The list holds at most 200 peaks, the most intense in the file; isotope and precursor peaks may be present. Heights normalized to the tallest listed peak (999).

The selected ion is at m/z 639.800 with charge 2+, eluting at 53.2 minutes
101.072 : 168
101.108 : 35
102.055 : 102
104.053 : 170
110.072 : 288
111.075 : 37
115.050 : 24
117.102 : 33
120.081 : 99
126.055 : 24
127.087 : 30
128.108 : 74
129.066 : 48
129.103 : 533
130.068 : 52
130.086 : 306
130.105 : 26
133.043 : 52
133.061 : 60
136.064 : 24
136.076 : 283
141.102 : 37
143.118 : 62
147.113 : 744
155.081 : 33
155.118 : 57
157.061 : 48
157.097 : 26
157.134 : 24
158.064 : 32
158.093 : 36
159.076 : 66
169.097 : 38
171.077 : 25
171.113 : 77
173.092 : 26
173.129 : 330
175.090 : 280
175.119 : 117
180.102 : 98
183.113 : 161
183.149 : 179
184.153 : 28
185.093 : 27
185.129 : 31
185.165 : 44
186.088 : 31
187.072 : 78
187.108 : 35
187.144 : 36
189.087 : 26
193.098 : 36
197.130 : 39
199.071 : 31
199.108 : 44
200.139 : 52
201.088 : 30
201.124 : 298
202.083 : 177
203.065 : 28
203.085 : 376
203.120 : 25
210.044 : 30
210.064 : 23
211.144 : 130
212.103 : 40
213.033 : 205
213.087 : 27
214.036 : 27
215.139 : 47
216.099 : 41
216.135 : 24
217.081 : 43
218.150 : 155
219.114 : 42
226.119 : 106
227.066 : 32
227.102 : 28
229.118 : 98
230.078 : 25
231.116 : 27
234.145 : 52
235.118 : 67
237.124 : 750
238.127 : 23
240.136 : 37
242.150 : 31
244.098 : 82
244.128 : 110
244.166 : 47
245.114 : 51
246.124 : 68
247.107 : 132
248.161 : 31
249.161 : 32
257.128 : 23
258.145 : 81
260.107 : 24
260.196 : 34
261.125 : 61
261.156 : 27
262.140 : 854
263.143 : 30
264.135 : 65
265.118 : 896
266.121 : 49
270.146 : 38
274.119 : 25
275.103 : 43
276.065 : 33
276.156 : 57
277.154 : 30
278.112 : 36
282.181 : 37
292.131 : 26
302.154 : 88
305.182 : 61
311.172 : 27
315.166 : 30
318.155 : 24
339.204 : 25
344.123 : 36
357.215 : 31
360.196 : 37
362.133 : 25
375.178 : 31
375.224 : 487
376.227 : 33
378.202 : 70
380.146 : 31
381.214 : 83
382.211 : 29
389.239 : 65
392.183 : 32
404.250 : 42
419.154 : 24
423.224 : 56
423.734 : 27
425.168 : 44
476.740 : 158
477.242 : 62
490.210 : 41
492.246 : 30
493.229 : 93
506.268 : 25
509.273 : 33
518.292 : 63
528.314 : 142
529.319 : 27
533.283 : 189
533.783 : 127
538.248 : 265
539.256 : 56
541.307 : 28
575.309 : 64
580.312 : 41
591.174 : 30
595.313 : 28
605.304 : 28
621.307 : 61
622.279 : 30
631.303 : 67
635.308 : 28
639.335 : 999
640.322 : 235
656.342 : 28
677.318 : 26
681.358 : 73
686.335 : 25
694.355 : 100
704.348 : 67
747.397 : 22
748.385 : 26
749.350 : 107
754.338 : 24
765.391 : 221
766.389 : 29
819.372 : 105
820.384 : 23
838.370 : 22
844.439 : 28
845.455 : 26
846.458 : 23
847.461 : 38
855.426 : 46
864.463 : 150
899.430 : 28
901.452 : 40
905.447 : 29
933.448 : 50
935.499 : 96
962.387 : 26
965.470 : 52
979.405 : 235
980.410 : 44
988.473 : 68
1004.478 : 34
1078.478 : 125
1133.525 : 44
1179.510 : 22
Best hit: VTVC[Carbamidomethyl]DEGELEK, firm
Mods: carbamidomethylation on C4
Formula: C52H87N13O22S
Calculated monoisotopic mass: 1277.5809 Da
Bond coverage: 10 of 10
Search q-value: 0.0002
Species: Caenorhabditis elegans
Order not shown by the fragments: none
Assignments:
mz,ion
147.113,y1
276.156,y2
389.239,y3
518.292,y4
575.309,y5
704.348,y6
819.372,y7
979.405,y8
490.210,y8^2+
1078.478,y9
1179.510,y10
201.124,b2
129.103,y1-H2O
130.086,y1-NH3
258.145,y2-H2O
686.335,y6-H2O
962.387,y8-NH3
183.113,b2-H2O
282.181,b3-H2O
173.129,a2
101.108,K immonium
102.055,E immonium
133.043,C(cam) immonium
130.105,y1-H2O isotope
980.410,y8 isotope

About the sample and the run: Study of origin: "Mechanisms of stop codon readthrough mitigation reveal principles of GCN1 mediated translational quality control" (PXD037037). The study covers Caenorhabditis elegans and Homo sapiens. Digestion protease: trypsin. Precursors were fragmented using HCD; instrument: Q Exactive HF.